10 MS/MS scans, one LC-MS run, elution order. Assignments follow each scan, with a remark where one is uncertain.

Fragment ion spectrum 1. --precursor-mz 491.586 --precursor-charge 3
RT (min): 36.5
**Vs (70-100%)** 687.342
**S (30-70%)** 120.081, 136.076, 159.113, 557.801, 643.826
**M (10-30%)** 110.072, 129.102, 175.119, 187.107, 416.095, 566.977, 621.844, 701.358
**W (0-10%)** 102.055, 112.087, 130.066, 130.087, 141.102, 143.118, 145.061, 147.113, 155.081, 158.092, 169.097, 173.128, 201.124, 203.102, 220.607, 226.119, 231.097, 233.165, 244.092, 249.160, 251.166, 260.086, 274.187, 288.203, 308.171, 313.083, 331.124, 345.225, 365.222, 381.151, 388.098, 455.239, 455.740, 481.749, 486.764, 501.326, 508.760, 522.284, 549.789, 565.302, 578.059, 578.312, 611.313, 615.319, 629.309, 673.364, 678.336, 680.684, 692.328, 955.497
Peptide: VSGDAAQDLDRGLR (almost certain, 99%)
Share of listed intensity explained: 54%
Cleavages seen: 11 of 13
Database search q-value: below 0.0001
From protein: Insulin receptor substrate 2 (IRS2, Q9Y4H2)
Fragment annotation: 112.087 is R-17 immonium | 145.061 is int. SG | 158.092 is y1-17 | 159.113 is a2 | 169.097 is b2-18 | 175.119 is y1 | 187.107 is b2 | 226.119 is b3-18 | 244.092 is int. QD | 251.166 is y4^2+ | 260.086 is int. SGD | 288.203 is y2 | 331.124 is int. SGDA | 345.225 is y3 | 365.222 is y6^2+ | 486.764 is y8^2+ | 501.326 is y4 | 522.284 is y9^2+ | 557.801 is y10^2+ | 615.319 is y11^2+ | 643.826 is y12^2+ | 678.336 is y13-18^2+ | 687.342 is y13^2+ | 955.497 is y8-17

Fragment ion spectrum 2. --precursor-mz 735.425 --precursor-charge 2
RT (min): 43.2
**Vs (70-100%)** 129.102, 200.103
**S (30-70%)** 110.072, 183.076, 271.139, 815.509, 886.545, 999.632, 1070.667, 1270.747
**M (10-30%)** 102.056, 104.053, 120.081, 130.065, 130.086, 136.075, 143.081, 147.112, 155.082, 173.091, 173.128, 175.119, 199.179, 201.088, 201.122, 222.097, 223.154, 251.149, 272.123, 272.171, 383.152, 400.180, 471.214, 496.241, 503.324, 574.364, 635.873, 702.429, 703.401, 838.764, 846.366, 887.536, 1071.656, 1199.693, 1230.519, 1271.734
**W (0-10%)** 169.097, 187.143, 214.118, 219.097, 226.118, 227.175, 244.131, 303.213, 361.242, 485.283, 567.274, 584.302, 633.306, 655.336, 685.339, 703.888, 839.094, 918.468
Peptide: AQAEALALQASLRK (almost certain, 99%)
Share of listed intensity explained: 64%
Cleavages seen: 11 of 13
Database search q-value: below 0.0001
From protein: Transforming acidic coiled-coil-containing protein 3 (TACC3, Q9Y6A5)
Fragment annotation: 102.056 is E immonium | 129.102 is y1-18 | 130.086 is y1-17 | 147.112 is y1 | 173.091 is int. AE-28 | 173.128 is int. SL-28 | 183.076 is b2-17 | 200.103 is b2 | 201.088 is int. AE | 201.122 is int. SL | 271.139 is b3 | 272.123 is int. AEA | 303.213 is y2 | 383.152 is b4-17 | 400.180 is b4 | 471.214 is b5 | 503.324 is y4 | 567.274 is b6-17 | 574.364 is y5 | 584.302 is b6 | 635.873 is y12^2+ | 655.336 is b7 | 702.429 is y6 | 815.509 is y7 | 886.545 is y8 | 999.632 is y9 | 1070.667 is y10 | 1199.693 is y11 | 1270.747 is y12

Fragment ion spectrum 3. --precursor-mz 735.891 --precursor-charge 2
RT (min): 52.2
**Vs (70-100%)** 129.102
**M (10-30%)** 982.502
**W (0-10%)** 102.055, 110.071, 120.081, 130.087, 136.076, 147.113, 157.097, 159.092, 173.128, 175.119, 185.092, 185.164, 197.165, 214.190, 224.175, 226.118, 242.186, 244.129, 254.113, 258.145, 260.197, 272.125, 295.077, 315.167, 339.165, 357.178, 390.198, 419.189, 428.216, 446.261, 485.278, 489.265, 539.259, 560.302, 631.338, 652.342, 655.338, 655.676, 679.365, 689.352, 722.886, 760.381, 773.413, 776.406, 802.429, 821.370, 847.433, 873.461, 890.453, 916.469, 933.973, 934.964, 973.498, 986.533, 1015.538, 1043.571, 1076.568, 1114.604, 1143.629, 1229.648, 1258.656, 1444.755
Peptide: [+42.0106]-AKDAGLIEANGELK (almost certain, 99%)
Share of listed intensity explained: 51%
Cleavages seen: 12 of 13
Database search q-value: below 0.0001
From protein: Transcription factor Dp-1 (TFDP1, Q14186)
Fragment annotation: 102.055 is E immonium | 129.102 is y1-18 | 130.087 is y1-17 | 147.113 is y1 | 260.197 is y2 | 339.165 is b3-18 | 357.178 is b3 | 428.216 is b4 | 446.261 is y4 | 560.302 is y5 | 631.338 is y6 | 679.365 is y13^2+ | 760.381 is y7 | 873.461 is y8 | 986.533 is y9 | 1043.571 is y10 | 1114.604 is y11 | 1229.648 is y12
Probably mixed in: KIPSSFTSVDKVNIEAVGGEK (3+, m/z 735.73): 242.186 is b2 | 390.198 is y4 | 489.265 is y5 | 802.429 is y8 | 916.469 is y9 | 1015.538 is y10 | 1143.629 is y11 | 1258.656 is y12 | 1444.755 is y14

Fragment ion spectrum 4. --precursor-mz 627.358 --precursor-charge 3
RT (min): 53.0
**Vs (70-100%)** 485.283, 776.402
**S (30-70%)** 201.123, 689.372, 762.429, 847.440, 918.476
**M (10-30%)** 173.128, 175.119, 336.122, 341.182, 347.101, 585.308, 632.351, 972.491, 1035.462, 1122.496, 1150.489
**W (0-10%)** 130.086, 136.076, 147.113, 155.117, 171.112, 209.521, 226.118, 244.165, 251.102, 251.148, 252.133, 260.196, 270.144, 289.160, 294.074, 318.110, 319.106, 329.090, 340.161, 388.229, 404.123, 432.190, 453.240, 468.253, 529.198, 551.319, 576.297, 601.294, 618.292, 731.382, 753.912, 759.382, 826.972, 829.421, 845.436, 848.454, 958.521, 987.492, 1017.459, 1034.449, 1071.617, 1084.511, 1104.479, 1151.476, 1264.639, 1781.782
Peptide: DLKPQNLLINERGELK (highly likely, 90%)
Share of listed intensity explained: 14%
Cleavages seen: 7 of 15
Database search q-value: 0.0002
Fragment annotation: 130.086 is y1-17 | 147.113 is y1 | 201.123 is a2 | 260.196 is y2 | 551.319 is y14^3+ | 753.912 is y13-17^2+ | 762.429 is y13^2+ | 845.436 is y7 | 958.521 is y8 | 1071.617 is y9

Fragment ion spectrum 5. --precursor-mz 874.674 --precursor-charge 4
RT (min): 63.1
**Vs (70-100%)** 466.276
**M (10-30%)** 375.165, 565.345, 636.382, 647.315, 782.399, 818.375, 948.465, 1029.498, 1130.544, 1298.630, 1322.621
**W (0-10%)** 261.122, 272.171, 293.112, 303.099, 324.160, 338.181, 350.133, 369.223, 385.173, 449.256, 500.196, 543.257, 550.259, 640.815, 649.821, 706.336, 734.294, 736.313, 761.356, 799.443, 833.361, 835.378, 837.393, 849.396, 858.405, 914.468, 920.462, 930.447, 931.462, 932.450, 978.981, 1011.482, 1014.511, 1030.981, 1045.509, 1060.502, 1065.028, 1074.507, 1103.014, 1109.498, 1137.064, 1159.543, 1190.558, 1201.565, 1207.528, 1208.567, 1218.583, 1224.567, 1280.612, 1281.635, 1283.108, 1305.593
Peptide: KLVTDQNISENWRVDSAATSGYEIGNPPDYR (highly likely, 90%)
Share of listed intensity explained: 25%
Cleavages seen: 14 of 30
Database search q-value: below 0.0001
From protein: Low molecular weight phosphotyrosine protein phosphatase (ACP1, P24666)
Fragment annotation: 324.160 is y5^2+ | 338.181 is y2 | 350.133 is int. GYE | 550.259 is y4 | 647.315 is y5 | 706.336 is b12-17^2+ | 761.356 is y6 | 782.399 is b7-17 | 799.443 is b7 | 818.375 is y7 | 849.396 is y16^2+ | 931.462 is y8 | 978.981 is b17^2+ | 1014.511 is b18^2+ | 1060.502 is y9 | 1065.028 is b19^2+ | 1137.064 is b21^2+ | 1218.583 is b22^2+ | 1280.612 is y11 | 1283.108 is b23^2+

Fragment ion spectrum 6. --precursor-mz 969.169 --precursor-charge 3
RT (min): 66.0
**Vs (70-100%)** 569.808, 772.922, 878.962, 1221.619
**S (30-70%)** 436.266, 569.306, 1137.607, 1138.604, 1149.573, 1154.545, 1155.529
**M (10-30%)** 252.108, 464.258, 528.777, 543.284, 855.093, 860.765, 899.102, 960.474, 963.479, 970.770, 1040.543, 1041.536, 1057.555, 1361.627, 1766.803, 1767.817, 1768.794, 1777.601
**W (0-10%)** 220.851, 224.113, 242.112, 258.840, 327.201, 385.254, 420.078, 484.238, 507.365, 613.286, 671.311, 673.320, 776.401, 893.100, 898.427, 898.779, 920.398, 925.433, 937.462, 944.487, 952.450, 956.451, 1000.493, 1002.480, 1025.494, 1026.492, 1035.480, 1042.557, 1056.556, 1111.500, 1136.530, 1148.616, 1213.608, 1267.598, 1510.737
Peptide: IVNHPTMLQDPDVREFLEKEELPR (highly likely, 90%)
Share of listed intensity explained: 33%
Cleavages seen: 6 of 23
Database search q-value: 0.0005
From protein: Sorting nexin-1 (SNX1, Q13596)
Fragment annotation: 327.201 is b3 | 385.254 is y3 | 436.266 is a4 | 464.258 is b4 | 772.922 is y12^2+ | 878.962 is y14^2+ | 963.479 is prec-17^3+ | 1000.493 is y16^2+ | 1149.573 is b10 | 1221.619 is y20^2+

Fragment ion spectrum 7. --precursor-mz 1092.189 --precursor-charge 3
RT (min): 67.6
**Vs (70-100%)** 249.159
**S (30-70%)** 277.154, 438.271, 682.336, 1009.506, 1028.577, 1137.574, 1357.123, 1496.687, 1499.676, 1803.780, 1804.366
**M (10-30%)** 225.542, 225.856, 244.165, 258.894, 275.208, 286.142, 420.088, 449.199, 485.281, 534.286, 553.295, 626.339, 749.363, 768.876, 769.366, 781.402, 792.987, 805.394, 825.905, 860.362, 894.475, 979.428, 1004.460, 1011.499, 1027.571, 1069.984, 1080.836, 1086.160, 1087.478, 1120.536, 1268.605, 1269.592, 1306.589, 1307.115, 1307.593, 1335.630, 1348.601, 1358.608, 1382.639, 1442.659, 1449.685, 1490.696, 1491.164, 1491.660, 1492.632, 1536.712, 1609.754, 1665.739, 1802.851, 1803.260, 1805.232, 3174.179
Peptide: YLDGLTAERTSQNSELNNMQDLVEDYKK (almost certain, 99%)
Share of listed intensity explained: 58%
Cleavages seen: 19 of 27
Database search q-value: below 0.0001
From protein: Keratin, type II cytoskeletal 2 epidermal (KRT2, P35908)
Fragment annotation: 249.159 is a2 | 275.208 is y2 | 277.154 is b2 | 438.271 is y3 | 449.199 is b4 | 553.295 is y4 | 682.336 is y5 | 768.876 is b14^2+ | 781.402 is y6 | 805.394 is y13^2+ | 894.475 is y7 | 1009.506 is y8 | 1086.160 is prec-18^3+ | 1120.536 is y9-17 | 1137.574 is y9 | 1268.605 is y10 | 1306.589 is y22^2+ | 1335.630 is b12 | 1348.601 is y23-17^2+ | 1357.123 is y23^2+ | 1382.639 is y11 | 1449.685 is b13 | 1490.696 is y26-18^2+ | 1491.164 is y26-17^2+ | 1491.660 is b26-18^2+ | 1496.687 is y12 | 1499.676 is y26^2+ | 1536.712 is b14 | 1609.754 is y13 | 1665.739 is b15

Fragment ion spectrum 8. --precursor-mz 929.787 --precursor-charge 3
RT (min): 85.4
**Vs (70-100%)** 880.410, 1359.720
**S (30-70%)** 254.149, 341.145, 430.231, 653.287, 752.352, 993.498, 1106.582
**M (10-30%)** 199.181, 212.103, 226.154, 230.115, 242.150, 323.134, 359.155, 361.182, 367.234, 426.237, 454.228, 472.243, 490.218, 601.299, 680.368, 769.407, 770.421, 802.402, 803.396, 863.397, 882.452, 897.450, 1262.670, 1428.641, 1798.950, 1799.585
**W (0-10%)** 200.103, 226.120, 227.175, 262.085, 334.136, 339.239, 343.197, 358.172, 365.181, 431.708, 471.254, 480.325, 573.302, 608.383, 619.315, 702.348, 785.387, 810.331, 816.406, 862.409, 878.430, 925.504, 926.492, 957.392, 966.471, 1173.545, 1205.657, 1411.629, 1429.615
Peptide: NM[+15.9949]ITGTAPLDGCILVVAANDGPM[+15.9949]PQTR (about even, 45%)
Fragment annotation: 262.085 is b2 | 802.402 is y7 | 897.450 is b9-18 | 993.498 is y19^2+ | 1173.545 is y11

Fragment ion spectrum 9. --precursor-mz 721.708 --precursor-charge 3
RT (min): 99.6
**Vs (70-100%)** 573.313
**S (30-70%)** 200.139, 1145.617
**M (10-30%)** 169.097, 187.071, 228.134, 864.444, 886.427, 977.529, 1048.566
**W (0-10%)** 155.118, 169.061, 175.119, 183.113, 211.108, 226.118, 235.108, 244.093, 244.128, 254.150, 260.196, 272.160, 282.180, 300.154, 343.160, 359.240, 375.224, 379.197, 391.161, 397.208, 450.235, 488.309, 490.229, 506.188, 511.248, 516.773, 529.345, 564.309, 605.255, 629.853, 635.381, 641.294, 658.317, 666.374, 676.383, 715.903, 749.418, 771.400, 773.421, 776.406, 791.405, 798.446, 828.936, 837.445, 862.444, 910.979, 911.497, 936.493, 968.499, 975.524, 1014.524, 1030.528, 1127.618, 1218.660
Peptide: NLDFQDVLDKLADM[+15.9949]GIAIR (almost certain, 99%)
Share of listed intensity explained: 27%
Cleavages seen: 14 of 18
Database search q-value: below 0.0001
From protein: RNA-splicing ligase RtcB homolog (RTCB, Q9Y3I0)
Fragment annotation: 175.119 is y1 | 200.139 is a2 | 211.108 is b2-17 | 228.134 is b2 | 300.154 is int. LAD | 343.160 is b3 | 359.240 is y3 | 391.161 is int. DFQ | 490.229 is b4 | 506.188 is int. DFQD | 529.345 is y5 | 666.374 is y12^2+ | 676.383 is y6 | 715.903 is y13^2+ | 773.421 is y14^2+ | 791.405 is y7 | 798.446 is y8-64 | 828.936 is y15-17^2+ | 837.445 is y15^2+ | 862.444 is y8 | 910.979 is y16^2+ | 936.493 is y17-64^2+ | 968.499 is y17^2+ | 975.524 is y9 | 1218.660 is y11

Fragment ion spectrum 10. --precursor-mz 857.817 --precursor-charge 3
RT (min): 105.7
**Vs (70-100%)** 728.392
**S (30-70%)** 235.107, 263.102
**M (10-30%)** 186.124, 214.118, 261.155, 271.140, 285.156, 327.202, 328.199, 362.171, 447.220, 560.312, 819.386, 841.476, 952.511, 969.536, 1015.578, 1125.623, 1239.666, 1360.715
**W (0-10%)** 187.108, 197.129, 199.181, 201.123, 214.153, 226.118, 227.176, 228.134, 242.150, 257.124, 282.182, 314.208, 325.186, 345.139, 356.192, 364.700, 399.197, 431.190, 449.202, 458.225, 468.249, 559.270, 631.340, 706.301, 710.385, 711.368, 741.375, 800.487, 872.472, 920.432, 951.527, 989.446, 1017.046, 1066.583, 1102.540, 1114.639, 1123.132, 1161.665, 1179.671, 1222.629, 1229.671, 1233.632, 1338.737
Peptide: NVLIVEDIIDTGKTMQTLLSLVR (highly likely, 90%)
Share of listed intensity explained: 11%
Cleavages seen: 5 of 22
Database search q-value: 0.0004
From protein: Hypoxanthine-guanine phosphoribosyltransferase (HPRT1, P00492)
Fragment annotation: 186.124 is a2 | 214.118 is b2 | 327.202 is b3 | 1017.046 is y18^2+ | 1066.583 is y19^2+ | 1123.132 is y20^2+ | 1161.665 is y10 | 1179.671 is y21^2+

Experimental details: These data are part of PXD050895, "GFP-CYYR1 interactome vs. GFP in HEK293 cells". Derived from Homo sapiens. GFP-Trap pull-down from transfected HEK293 lysates, on-bead trypsin/LysC digestion, C18 StageTip desalting; nanoLC (50 cm C18, 91 min gradient) on Q Exactive HF-X, data-dependent top-20 HCD, label-free quantification. enzyme=trypsin. The instrument was Q Exactive HF-X, and the fragmentation method was HCD.